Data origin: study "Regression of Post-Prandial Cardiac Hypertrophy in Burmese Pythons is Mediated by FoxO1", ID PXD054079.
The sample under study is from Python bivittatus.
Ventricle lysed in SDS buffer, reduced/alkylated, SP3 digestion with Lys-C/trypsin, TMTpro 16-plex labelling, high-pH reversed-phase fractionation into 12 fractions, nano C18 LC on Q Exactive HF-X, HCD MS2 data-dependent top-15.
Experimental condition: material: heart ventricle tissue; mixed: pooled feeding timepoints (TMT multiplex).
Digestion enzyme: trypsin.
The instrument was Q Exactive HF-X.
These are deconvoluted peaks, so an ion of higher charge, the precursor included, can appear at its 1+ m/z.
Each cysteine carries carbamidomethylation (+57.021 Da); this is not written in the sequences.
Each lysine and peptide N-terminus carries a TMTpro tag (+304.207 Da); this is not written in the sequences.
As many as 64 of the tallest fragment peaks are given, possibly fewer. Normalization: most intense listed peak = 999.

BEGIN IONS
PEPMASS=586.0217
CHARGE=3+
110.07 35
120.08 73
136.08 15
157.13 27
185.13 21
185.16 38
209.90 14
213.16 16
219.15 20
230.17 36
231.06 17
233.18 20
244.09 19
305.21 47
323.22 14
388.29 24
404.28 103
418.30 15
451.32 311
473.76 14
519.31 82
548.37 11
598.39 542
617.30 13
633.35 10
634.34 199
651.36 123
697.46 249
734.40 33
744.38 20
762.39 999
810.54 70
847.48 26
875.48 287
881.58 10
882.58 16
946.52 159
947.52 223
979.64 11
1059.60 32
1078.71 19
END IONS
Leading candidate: VDDQLAIVFK
Confidence: 0.99
Modified residues: only the fixed ones
Calculated monoisotopic mass: 1755.0428 Da
Error: +0.3 ppm
Backbone bonds with an ion: 9 of 9
Source protein: Serine/threonine-protein phosphatase 2A activator (PTPA, A0A9F2WIF7)
Location: 151-160
Peak labels:
* 120.08 = immonium F
* 157.13 = internal-LA-CO
* 185.13 = internal-LA
* 185.16 = internal-IV-CO
* 213.16 = internal-IV
* 231.06 = internal-DD
* 244.09 = internal-DQ
* 305.21 = intact tag
* 404.28 = b1
* 451.32 = y1
* 519.31 = b2
* 598.39 = y2
* 634.34 = b3
* 697.46 = y3
* 734.40 = a4
* 744.38 = b4-H2O
* 762.39 = b4
* 810.54 = y4
* 847.48 = a5
* 875.48 = b5
* 881.58 = y5
* 946.52 = b6
* 1059.60 = b7